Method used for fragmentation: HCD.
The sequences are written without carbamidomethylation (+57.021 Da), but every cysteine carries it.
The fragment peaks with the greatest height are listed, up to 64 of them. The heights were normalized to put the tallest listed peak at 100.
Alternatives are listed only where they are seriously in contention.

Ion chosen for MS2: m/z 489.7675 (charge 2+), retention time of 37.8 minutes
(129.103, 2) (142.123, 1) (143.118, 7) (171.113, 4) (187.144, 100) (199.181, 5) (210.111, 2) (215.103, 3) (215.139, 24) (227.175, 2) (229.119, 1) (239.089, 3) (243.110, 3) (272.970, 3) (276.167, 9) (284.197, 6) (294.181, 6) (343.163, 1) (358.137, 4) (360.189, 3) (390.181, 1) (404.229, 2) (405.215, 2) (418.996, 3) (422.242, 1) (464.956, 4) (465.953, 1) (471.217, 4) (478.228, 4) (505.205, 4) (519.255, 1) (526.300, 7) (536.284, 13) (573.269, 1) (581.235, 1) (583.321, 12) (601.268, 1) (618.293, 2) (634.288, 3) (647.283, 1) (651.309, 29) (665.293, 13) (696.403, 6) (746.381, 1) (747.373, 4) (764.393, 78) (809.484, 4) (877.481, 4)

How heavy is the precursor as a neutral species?
977.520 Da, where the mass equals 2 times (m/z − 1.00728).

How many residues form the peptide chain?
8 residues long.

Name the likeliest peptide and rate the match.
TLIDNQFK [almost certain, 99%]

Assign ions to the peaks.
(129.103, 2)[y1-H2O] (142.123, 1)[?] (143.118, 7)[?] (171.113, 4)[?] (187.144, 100)[a2] (199.181, 5)[internal-LI-CO] (210.111, 2)[?] (215.103, 3)[?] (215.139, 24)[b2] (227.175, 2)[internal-LI] (229.119, 1)[internal-ID] (239.089, 3)[?] (243.110, 3)[internal-NQ] (272.970, 3)[?] (276.167, 9)[?] (284.197, 6)[?] (294.181, 6)[y2] (343.163, 1)[internal-IDN] (358.137, 4)[internal-DNQ] (360.189, 3)[?] (390.181, 1)[?] (404.229, 2)[y3-H2O] (405.215, 2)[y3-NH3] (418.996, 3)[?] (422.242, 1)[y3] (464.956, 4)[?] (465.953, 1)[?] (471.217, 4)[internal-IDNQ] (478.228, 4)[?] (505.205, 4)[internal-DNQF] (519.255, 1)[y4-NH3] (526.300, 7)[?] (536.284, 13)[y4] (573.269, 1)[?] (581.235, 1)[?] (583.321, 12)[?] (601.268, 1)[?] (618.293, 2)[?] (634.288, 3)[y5-NH3] (647.283, 1)[?] (651.309, 29)[y5] (665.293, 13)[?] (696.403, 6)[?] (746.381, 1)[y6-H2O] (747.373, 4)[y6-NH3] (764.393, 78)[y6] (809.484, 4)[?] (877.481, 4)[y7]

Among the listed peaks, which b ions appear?
b2.